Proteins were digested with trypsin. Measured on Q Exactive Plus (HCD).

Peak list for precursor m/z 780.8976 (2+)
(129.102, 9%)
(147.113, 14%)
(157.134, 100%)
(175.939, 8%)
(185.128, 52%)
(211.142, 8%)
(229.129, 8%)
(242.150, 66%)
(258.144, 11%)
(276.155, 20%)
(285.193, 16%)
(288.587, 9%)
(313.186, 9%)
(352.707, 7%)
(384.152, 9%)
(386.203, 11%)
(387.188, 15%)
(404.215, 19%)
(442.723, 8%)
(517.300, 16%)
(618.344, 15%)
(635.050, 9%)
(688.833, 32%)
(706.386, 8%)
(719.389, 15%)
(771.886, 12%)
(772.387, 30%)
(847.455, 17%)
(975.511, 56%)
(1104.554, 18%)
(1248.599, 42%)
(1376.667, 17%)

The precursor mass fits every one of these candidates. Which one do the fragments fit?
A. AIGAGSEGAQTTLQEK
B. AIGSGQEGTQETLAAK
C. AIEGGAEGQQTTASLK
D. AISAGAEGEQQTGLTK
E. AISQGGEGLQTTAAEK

A
b and y ions matched in the spectrum: 15 for A, 6 for B, 4 for C, 4 for D and 6 for E.

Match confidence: very high, 99%
Peak assignments: 129.102 = y1-H2O+, 147.113 = y1+, 157.134 = a2+, 185.128 = b2+, 242.150 = b3+, 258.144 = y2-H2O+, 276.155 = y2+, 285.193 = a4+, 313.186 = b4+, 386.203 = y3-H2O+, 387.188 = y3-NH3+, 404.215 = y3+, 517.300 = y4+, 618.344 = y5+, 688.833 = y14++, 719.389 = y6+, 771.886 = precursor-H2O++, 772.387 = precursor-NH3++, 847.455 = y7+, 975.511 = y9+, 1104.554 = y10+, 1248.599 = y12+, 1376.667 = y14+